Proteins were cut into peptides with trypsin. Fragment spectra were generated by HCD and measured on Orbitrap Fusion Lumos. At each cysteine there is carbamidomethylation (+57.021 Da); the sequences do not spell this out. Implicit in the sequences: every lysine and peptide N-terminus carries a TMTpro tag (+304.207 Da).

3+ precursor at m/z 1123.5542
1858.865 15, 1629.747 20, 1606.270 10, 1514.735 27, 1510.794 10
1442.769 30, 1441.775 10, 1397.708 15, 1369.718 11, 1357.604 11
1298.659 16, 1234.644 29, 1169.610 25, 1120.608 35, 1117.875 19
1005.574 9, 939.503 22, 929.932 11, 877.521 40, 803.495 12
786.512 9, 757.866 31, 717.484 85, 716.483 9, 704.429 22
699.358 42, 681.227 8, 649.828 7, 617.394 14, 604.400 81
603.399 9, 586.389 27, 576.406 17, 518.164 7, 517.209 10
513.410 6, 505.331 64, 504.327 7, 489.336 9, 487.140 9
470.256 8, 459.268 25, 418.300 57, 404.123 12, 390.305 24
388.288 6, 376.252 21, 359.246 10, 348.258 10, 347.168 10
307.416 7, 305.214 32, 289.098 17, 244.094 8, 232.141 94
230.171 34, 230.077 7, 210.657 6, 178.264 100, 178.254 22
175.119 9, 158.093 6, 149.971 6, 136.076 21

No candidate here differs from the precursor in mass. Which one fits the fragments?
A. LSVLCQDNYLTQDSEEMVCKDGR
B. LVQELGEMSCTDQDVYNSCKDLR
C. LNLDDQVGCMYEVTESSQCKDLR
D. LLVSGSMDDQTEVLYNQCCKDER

Select A (LSVLCQDNYLTQDSEEMVCKDGR). The b and y ion matches total 23 for A, 2 for B, 2 for C and 3 for D.

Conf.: 0.99
Peak annotations: imm Y (136.076) | y(1)-NH3 (158.093) | y(1) (175.119) | DN internal (230.077) | y(2) (232.141) | QD internal (244.094) | CQ internal (289.098) | intact tag (305.214) | y(3) (347.168) | a(1) (390.305) | CQD internal (404.123) | b(1) (418.300) | y(5)++ (470.256) | b(2) (505.331) | LCQD internal (517.209) | CQDN internal (518.164) | a(3) (576.406) | b(3)-H2O (586.389) | b(3) (604.400) | y(8)++ (649.828) | b(4) (717.484) | y(10)++ (757.866) | b(5) (877.521) | y(13)++ (929.932) | y(5) (939.503) | b(6) (1005.574) | p-NH3+++ (1117.875) | b(7) (1120.608) | y(7) (1169.610) | b(8) (1234.644) | y(8) (1298.659) | a(9) (1369.718) | b(9) (1397.708) | b(10) (1510.794) | y(10) (1514.735) | y(11) (1629.747) | y(13) (1858.865)